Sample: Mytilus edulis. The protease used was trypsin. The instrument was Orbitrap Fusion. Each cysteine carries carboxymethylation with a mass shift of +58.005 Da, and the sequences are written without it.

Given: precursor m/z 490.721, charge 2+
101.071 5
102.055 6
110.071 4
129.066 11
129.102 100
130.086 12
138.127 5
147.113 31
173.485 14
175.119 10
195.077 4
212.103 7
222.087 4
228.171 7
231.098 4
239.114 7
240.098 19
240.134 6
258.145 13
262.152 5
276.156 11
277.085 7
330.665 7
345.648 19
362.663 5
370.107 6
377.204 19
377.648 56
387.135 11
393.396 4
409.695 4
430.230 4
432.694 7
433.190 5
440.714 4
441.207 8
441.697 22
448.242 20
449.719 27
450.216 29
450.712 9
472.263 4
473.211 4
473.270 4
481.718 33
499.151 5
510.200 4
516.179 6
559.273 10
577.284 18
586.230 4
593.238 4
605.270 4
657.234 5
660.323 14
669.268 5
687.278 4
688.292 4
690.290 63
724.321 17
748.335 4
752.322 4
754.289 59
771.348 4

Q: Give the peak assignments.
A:
147.11  y1
276.16  y2
377.20  y3
448.24  y4
577.28  y5
724.32  y6
362.66  y6 2+
129.10  y1-H2O
130.09  y1-NH3
258.15  y2-H2O
430.23  y4-H2O
559.27  y5-H2O
660.32  y6-CH4SO
330.67  y6-CH4SO 2+
239.11  b2-H2O
240.10  b2-NH3
387.14  b3-NH3
516.18  b4-NH3
586.23  b5-H2O
687.28  b6-H2O
101.07  a1
481.72  precursor-H2O 2+
102.06  immonium E

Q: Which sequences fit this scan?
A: {"QQM(+15.99)EATEK": "confident"}

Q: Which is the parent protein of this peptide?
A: Transgelin (MEDL_50287, A0A8S3UAI8), residues 416 to 423.

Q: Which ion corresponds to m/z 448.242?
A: Identity of m/z 448.242: y4 - the last 4 residues (ATEK), charge 1+.